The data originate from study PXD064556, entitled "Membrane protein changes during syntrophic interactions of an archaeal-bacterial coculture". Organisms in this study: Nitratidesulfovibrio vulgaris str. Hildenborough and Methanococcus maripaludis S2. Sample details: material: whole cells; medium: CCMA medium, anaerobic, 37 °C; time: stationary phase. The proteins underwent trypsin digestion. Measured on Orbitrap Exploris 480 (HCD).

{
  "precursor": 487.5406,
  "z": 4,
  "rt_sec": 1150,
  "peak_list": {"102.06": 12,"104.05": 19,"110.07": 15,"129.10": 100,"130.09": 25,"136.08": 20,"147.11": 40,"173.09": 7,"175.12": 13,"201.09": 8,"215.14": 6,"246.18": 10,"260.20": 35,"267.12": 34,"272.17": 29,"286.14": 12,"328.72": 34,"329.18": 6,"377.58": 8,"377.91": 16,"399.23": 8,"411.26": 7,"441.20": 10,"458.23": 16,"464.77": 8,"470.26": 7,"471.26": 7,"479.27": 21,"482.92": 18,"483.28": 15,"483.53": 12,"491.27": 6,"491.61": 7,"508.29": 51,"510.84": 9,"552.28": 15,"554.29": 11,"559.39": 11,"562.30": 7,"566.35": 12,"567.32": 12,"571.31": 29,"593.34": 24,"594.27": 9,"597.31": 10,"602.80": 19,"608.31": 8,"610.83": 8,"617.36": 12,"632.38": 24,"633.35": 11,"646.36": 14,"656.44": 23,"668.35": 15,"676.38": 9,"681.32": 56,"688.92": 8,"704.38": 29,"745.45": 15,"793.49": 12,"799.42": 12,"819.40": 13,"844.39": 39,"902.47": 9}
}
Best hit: KAEELLDQKVHPTIVVK, probability 0.75; else none of these, probability 0.25
Observed mass: 1946.133 Da
Fragment annotation: Imm-E at 102.06 | Imm-H at 110.07 | y1-H2O at 129.10 | y1-NH3 at 130.09 | y1 at 147.11 | y2 at 246.18 | y6++ at 328.72 | b3 at 329.18 | int PTIV at 411.26 | b4-NH3 at 441.20 | b4 at 458.23 | int LLDQ at 470.26 | int DQKV at 471.26 | p-NH3++++ at 483.28 | p-NH3++++ isotope at 483.53 | y9++ at 510.84 | b5-NH3 at 554.29 | y5 at 559.39 | y10-NH3++ at 566.35 | b5 at 571.31 | y11++ at 632.38 | b11++ at 646.36 | y6 at 656.44 | y12++ at 688.92 | y7 at 793.49 | b7 at 799.42